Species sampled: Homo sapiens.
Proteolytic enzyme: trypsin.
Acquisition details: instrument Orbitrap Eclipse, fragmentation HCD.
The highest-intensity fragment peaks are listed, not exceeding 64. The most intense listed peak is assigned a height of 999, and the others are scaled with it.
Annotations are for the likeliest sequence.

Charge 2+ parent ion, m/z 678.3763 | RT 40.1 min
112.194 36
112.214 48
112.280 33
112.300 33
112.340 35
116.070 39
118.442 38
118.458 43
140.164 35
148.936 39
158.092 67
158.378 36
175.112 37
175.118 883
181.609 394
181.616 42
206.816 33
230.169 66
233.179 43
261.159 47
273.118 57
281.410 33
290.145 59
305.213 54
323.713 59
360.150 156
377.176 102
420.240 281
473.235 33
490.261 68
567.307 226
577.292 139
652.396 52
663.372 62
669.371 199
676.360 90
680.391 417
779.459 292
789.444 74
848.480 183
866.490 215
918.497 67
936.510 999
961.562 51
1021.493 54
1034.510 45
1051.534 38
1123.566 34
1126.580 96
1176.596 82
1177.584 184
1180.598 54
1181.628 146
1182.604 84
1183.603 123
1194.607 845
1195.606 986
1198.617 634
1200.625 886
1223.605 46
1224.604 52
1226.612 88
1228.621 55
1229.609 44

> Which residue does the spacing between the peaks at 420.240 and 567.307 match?
The gap is 147.067, which matches phenylalanine (F), residue mass 147.068.

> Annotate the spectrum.
* 158.092 = y1-NH3
* 175.118 = y1
* 261.159 = int FL
* 273.118 = y2-NH3
* 290.145 = y2
* 305.213 = tag ion
* 360.150 = y3-NH3
* 377.176 = y3
* 420.240 = b1
* 473.235 = y4-NH3
* 490.261 = y4
* 567.307 = b2
* 577.292 = y5
* 652.396 = a3
* 669.371 = parent-H2O++
* 676.360 = y6
* 680.391 = b3
* 779.459 = b4
* 789.444 = y7
* 848.480 = b5-H2O
* 866.490 = b5
* 918.497 = y8-H2O
* 936.510 = y8
* 961.562 = b6-H2O
* 1181.628 = b8

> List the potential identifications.
#1 [TMTpro]-DFLVSISDR, 99%

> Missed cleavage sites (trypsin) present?
No missed cleavages.

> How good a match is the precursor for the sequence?
Using the theoretical m/z of 678.3781, one obtains an error of -2.7 ppm.

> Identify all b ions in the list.
b1, b2, b3, b4, b5 and b8.